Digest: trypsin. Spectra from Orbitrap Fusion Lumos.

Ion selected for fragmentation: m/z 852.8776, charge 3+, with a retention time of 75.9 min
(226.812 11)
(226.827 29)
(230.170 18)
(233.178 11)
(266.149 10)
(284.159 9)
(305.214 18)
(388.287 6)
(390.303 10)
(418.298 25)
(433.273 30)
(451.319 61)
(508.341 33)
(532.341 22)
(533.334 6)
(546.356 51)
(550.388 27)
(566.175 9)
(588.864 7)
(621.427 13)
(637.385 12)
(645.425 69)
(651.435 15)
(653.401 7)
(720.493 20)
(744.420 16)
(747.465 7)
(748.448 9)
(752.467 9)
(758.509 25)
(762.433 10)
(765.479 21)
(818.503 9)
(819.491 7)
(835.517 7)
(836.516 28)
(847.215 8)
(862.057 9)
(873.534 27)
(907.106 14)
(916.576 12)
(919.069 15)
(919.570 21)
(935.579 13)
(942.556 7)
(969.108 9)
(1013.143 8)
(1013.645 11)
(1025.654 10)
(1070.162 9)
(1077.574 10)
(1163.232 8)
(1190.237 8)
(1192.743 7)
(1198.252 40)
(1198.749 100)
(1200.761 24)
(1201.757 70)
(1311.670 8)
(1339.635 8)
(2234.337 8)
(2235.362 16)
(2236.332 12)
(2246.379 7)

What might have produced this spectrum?
(tmtpro)-INPDK(tmtpro)IK(tmtpro)DVIGK(tmtpro)
Reliability: almost certain

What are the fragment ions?
| m/z | ion |
|---|---|
| 305.214 | cleaved tag |
| 390.303 | a1 |
| 418.298 | b1 |
| 451.319 | y1 |
| 508.341 | y2 |
| 532.341 | b2 |
| 588.864 | b5²⁺ |
| 621.427 | y3 |
| 720.493 | y4 |
| 744.420 | b4 |
| 835.517 | y5 |
| 907.106 | y8²⁺ |
| 919.069 | b8²⁺ |
| 919.570 | b8²⁺+i |
| 1013.143 | y10²⁺ |
| 1013.645 | y10²⁺+i |
| 1070.162 | y11²⁺ |

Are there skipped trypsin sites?
The enzyme failed to cut after K5 and K7, giving a count of 2.

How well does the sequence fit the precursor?
The deviation from the calculated m/z of 852.8792 is -1.8 ppm.

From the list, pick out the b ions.
b1, b2, b4, b5 and b8.